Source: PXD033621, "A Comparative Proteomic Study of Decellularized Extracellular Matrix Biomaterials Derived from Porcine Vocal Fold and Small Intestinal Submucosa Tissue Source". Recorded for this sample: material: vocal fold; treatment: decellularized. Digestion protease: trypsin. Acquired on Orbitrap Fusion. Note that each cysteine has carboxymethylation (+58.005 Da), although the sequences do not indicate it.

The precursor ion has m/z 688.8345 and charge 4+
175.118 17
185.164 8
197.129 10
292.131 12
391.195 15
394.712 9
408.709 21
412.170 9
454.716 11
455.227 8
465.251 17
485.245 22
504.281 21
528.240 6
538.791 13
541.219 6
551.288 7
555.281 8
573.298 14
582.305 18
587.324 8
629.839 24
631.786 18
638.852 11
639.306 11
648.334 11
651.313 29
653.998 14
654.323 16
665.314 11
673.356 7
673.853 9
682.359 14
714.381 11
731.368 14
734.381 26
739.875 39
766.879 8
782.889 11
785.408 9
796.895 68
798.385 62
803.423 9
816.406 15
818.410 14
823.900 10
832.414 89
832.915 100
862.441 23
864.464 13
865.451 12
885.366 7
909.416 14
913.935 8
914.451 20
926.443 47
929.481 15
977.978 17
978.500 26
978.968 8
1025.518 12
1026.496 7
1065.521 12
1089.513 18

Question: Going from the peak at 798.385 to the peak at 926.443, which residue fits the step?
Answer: They sit 128.058 apart, and that matches glutamine (Q) (residue mass 128.059).

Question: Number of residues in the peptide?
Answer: It contains 23 residues.

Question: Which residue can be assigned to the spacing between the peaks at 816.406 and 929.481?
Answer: Observed 113.075, residue mass 113.084, matched to leucine or isoleucine (L/I).

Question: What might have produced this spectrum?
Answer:
1. RQEAPPHIFSISDNAYQFM[Oxidation]LTDR, 0.99

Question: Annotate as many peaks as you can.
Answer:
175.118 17 y1
185.164 8 unassigned
197.129 10 unassigned
292.131 12 int(YQ)
391.195 15 y3
394.712 9 unassigned
408.709 21 b7²⁺
412.170 9 unassigned
454.716 11 y7-H2O²⁺
455.227 8 unassigned
465.251 17 b8²⁺
485.245 22 b4
504.281 21 y4
528.240 6 unassigned
538.791 13 b9²⁺
541.219 6 unassigned
551.288 7 unassigned
555.281 8 b15³⁺
573.298 14 b10-H2O²⁺
582.305 18 b5
587.324 8 unassigned
629.839 24 b11-H2O²⁺
631.786 18 unassigned
638.852 11 b11²⁺
639.306 11 unassigned
648.334 11 unassigned
651.313 29 y5
653.998 14 unassigned
654.323 16 unassigned
665.314 11 unassigned
673.356 7 b12-H2O²⁺
673.853 9 b12-NH3²⁺
682.359 14 b12²⁺
714.381 11 unassigned
731.368 14 b13-NH3²⁺
734.381 26 y6-CH4SO
739.875 39 b13²⁺
766.879 8 unassigned
782.889 11 unassigned
785.408 9 unassigned
796.895 68 b14²⁺
798.385 62 y6
803.423 9 unassigned
816.406 15 b7
818.410 14 unassigned
823.900 10 b15-NH3²⁺
832.414 89 b15²⁺
832.915 100 b15²⁺ iso1
862.441 23 y7-CH4SO
864.464 13 unassigned
865.451 12 unassigned
885.366 7 unassigned
909.416 14 y7-NH3
913.935 8 b16²⁺
914.451 20 unassigned
926.443 47 y7
929.481 15 b8
977.978 17 b17²⁺
978.500 26 unassigned
978.968 8 unassigned
1025.518 12 unassigned
1026.496 7 unassigned
1065.521 12 unassigned
1089.513 18 y8

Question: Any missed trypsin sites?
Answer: 1 missed: after R1.

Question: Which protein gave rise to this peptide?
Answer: Myosin-2 (MYH2, Q9TV63), residues 148 to 170; the same sequence is also encoded elsewhere (other genes: 13).

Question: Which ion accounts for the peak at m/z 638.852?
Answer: m/z 638.852: b11²⁺, the first 11 residues (RQEAPPHIFSI), charge 2+.